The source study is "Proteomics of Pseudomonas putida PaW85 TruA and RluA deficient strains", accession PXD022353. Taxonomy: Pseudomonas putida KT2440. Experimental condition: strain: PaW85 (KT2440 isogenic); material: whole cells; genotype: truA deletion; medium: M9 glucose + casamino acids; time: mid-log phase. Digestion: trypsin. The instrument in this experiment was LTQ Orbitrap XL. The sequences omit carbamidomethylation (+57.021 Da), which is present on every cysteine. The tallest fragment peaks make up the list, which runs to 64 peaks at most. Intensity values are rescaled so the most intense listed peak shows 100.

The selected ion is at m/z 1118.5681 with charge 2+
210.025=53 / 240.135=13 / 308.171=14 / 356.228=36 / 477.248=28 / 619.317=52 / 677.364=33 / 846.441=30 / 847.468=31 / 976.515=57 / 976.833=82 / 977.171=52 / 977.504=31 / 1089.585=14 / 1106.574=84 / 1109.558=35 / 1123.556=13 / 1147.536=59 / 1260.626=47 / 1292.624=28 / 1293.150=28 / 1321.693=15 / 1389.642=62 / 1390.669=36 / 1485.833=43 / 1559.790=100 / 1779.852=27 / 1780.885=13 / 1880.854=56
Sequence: KQVTGYGLEIDADNIAACVAK, probability 0.90
Elemental formula: C96H158N26O33S; Monoisotopic mass: 2235.1205 Da; Mass error: +0.5 ppm; Cleavages seen: 9 of 20; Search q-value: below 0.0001; Protein: Methionine biosynthesis protein MetW (metW, Q88CT2); Species: Pseudomonas putida; Measured neutral mass: 2235.122 Da
Peak annotations: y15 (1559.790), y13 (1389.642), y11 (1147.536), b9 (976.515), y6 (619.317), y12 (1260.626), b13 (1390.669), b3 (356.228), prec-H2O 2+ (1109.558), b6 (677.364), b8 (847.468), y8 (846.441), y4 (477.248), y17 (1779.852), b10 (1089.585), b2-NH3 (240.135)